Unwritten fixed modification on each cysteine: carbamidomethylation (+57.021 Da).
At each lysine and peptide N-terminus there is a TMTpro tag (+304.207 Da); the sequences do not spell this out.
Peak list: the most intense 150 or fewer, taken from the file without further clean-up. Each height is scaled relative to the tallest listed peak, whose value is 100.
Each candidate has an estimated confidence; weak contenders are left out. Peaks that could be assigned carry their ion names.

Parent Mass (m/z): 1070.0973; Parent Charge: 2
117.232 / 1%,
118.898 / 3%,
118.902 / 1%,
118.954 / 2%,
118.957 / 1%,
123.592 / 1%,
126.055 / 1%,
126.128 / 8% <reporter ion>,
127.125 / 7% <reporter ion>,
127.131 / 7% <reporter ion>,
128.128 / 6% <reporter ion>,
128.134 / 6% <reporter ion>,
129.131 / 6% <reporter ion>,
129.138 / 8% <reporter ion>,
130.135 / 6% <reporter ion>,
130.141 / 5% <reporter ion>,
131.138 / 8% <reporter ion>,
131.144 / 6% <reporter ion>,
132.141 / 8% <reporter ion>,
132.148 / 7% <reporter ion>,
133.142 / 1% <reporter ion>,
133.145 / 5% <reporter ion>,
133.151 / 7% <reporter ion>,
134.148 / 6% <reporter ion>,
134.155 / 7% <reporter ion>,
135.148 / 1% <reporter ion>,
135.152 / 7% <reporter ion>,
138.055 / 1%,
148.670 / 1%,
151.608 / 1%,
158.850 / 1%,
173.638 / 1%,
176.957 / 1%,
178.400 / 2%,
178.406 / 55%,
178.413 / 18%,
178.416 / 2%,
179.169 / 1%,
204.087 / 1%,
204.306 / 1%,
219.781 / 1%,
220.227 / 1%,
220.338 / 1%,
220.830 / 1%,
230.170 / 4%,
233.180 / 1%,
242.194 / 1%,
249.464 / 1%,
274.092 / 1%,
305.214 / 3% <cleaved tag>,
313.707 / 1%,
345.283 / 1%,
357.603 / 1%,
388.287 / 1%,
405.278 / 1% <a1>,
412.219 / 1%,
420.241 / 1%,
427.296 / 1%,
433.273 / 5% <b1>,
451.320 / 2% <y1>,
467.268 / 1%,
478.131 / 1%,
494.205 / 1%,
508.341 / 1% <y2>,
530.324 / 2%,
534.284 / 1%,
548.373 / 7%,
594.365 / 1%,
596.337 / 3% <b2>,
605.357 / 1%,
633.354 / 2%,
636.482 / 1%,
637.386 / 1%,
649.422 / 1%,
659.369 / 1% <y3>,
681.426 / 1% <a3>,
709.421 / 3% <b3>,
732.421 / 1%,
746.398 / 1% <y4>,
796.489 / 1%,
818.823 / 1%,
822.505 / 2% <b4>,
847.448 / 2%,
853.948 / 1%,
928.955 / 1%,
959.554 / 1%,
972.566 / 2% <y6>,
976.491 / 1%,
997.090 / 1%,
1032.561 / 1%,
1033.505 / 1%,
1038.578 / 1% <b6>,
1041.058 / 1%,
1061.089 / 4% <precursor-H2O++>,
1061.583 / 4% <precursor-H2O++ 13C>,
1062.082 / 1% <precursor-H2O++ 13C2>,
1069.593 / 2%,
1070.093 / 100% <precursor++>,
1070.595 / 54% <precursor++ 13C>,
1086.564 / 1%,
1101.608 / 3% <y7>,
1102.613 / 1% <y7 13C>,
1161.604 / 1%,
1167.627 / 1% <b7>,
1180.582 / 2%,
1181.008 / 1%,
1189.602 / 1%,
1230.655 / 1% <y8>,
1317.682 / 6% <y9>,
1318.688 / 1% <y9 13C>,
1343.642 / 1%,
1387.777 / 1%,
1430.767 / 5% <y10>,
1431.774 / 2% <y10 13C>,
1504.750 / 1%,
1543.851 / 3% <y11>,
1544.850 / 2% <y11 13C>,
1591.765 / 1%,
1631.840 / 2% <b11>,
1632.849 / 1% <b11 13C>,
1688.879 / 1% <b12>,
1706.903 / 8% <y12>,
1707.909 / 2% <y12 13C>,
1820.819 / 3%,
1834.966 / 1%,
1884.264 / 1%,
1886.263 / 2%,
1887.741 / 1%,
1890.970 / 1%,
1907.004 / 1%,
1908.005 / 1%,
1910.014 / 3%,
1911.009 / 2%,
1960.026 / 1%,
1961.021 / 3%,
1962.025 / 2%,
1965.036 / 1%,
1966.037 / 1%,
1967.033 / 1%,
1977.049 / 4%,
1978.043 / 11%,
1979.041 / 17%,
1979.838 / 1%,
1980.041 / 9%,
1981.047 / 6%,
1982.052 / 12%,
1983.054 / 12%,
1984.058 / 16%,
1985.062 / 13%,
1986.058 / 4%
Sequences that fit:
  QYIISEELISEGK, carrying a sodium ion in place of a proton (+21.982 Da) at an undetermined site (high, 90%)
Organism: Homo sapiens
Measured neutral mass: 2138.180 Da

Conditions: The biological material was derived from Homo sapiens. Conditions of this sample: strain: HCT116; material: cell lysate; extract: soluble fraction after 48-58 °C heat gradient; multiplexed treatments: water control, O-acetyl-ADP-ribose, ADP-ribose, nicotinamide, NAD, AMP (1 mM each). The sample was digested using trypsin. The peptide ions were fragmented by HCD; the mass spectrometer was Orbitrap Fusion Lumos.